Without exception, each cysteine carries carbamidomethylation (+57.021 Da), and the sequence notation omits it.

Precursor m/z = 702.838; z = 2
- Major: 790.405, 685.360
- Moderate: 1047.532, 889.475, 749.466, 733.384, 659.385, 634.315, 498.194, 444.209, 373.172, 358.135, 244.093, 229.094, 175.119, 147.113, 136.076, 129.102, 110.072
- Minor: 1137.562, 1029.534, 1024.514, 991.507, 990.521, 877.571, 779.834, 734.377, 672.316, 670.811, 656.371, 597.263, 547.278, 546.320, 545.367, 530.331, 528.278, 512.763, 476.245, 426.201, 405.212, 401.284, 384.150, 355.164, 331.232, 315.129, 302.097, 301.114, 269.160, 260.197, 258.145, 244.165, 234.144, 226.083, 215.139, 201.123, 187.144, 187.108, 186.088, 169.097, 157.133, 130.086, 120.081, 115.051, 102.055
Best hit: [+43.0058]-ANEGTVGVSAATER (0.99)
Modifications: carbamylation on the N-terminus
Molecular formula: C55H93N19O24
Share of listed intensity explained: 49%
Cleavages seen: 12 of 13
Source protein: Alkaline phosphatase, tissue-nonspecific isozyme (ALPL, P05186)
Location: 123-136
Protein's organism: Homo sapiens
Observed mass: 1403.661 Da
Order not fixed by the main ion series: T12-E13
Labelled peaks:
* 102.055 = imm. E
* 115.051 = b1
* 169.097 = internal VS-H2O
* 175.119 = y1
* 187.108 = internal VS
* 201.123 = internal TV
* 226.083 = internal NE-H2O
* 229.094 = b2
* 244.093 = internal NE
* 258.145 = internal GTV
* 301.114 = internal NEG
* 358.135 = b3
* 373.172 = internal AATE
* 405.212 = y3
* 476.245 = y4
* 498.194 = b5-H2O
* 547.278 = y5
* 597.263 = b6-H2O
* 634.315 = y6
* 733.384 = y7
* 790.405 = y8
* 889.475 = y9
* 990.521 = y10
* 1029.534 = y11-H2O
* 1047.532 = y11

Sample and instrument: Sampled organism(s): Homo sapiens. Recorded for this sample: material: cell line; strain: SNU119. Proteins were digested with trypsin. Peptides were fragmented with HCD.